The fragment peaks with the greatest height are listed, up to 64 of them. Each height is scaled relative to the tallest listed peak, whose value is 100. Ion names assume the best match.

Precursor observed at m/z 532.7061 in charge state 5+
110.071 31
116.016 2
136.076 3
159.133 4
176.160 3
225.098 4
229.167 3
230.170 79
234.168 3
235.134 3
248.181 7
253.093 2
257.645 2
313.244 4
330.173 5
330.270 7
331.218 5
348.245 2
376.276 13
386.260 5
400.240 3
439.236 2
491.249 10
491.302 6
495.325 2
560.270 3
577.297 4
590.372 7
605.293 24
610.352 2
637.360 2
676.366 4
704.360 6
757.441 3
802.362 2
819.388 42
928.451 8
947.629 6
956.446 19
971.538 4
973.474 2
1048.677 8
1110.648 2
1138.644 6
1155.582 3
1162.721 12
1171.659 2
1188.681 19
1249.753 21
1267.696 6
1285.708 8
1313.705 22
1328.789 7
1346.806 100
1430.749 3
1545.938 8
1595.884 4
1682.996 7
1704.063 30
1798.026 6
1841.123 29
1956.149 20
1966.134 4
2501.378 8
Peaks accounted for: 110.071 = immonium H; 225.098 = int. DH-28; 230.170 = tag ion; 253.093 = int. DH; 331.218 = b1; 376.276 = y1; 491.249 = b2; 491.302 = y2; 495.325 = int. HK[TMT6plex]; 577.297 = a3; 590.372 = y3; 605.293 = b3; 610.352 = int. DHK[TMT6plex]; 676.366 = a4; 704.360 = b4; 757.441 = int. PSNTK[TMT6plex]; 802.362 = b5-17; 819.388 = b5; 928.451 = a6; 947.629 = y4; 956.446 = b6; 1048.677 = y5; 1162.721 = y6; 1249.753 = y7; 1285.708 = a7; 1313.705 = b7; 1328.789 = y8-18; 1346.806 = y8; 1704.063 = y9; 1841.123 = y10; 1956.149 = y11
Sequences that fit:
#1 [TMT6plex]-TC[Carbamidomethyl]NVDHK[TMT6plex]PSNTK[TMT6plex]VDK[TMT6plex] - 99%
Modified residues: a TMT 6/10/11-plex tag on the N-terminus, carbamidomethylation on C2, a TMT 6/10/11-plex tag on K7, a TMT 6/10/11-plex tag on K12 and a TMT 6/10/11-plex tag on K15
Elemental formula: C103[13C]16H199N27[15N]4O34S
Precursor mass error: +0.2 ppm
Cleavages seen: 14 of 14
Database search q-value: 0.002
Observed mass: 2658.494 Da

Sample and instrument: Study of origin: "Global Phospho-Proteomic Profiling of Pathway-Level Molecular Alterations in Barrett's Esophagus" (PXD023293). The biological material was derived from Homo sapiens. Pilot study mapping proteome and phosphoproteome changes in Barrett's esophagus lesions versus paired adjacent normal squamous tissue and biopsies from non-Barrett's patients. Two cohorts of ten biopsies each (discovery, deeply fractionated; validation, shallow) were TMT-multiplexed, with phosphopeptide enrichment. Recorded for this sample: material: esophageal biopsy; multiplexed: Barrett's esophagus, paired adjacent normal and non-Barrett's control biopsies. Enzyme: trypsin. The mass spectrometer was Q Exactive HF-X. Fragments with a clear isotope pattern were recalculated as singly charged ions.